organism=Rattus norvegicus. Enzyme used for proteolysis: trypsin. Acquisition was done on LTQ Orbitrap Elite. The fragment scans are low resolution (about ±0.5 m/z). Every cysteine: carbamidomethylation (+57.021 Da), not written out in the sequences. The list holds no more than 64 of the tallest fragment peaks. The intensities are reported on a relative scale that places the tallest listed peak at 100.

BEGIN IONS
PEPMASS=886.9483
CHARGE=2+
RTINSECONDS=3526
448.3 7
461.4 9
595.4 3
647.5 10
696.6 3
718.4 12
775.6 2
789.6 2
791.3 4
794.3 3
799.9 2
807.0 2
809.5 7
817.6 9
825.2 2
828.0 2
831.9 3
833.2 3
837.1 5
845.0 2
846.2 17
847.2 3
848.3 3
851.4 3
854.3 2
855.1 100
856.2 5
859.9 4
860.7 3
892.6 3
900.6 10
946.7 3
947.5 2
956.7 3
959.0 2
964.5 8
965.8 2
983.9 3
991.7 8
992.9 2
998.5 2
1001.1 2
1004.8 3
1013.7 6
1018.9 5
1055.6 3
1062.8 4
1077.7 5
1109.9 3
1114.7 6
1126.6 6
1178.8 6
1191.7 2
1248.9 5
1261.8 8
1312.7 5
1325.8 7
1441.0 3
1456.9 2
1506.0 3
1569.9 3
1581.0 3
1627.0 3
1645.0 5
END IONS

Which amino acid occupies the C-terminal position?
Residue: lysine (K).

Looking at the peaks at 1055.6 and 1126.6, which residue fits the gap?
gap=71.0; residue=alanine (A); residue mass=71.0

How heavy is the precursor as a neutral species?
1771.882 Da [(m/z − 1.00728) × 2].

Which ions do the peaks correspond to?
461.4 → y5
647.5 → y7 +GE
718.4 → y8 +A
817.6 → y9 +V
964.5 → y10 +M(+15.99)
1077.7 → y11 +L
1178.8 → y12 +T
1325.8 → y13 +F
1645.0 → y16 +GFD
448.3 → b4
595.4 → b5 +F
809.5 → b7 +TL
1055.6 → b9 +M(+15.99)V
1126.6 → b10 +A
1312.7 → b12 +GE

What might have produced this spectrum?
KGFDFTLM(+15.99)VAGESGLGK
Reliability: 0.99

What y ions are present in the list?
y5, y7, y8, y9, y10, y11, y12, y13 and y16.

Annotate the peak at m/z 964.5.
The peak at m/z 964.5 belongs to y10, i.e. the last 10 residues (MVAGESGLGK), charge 1+.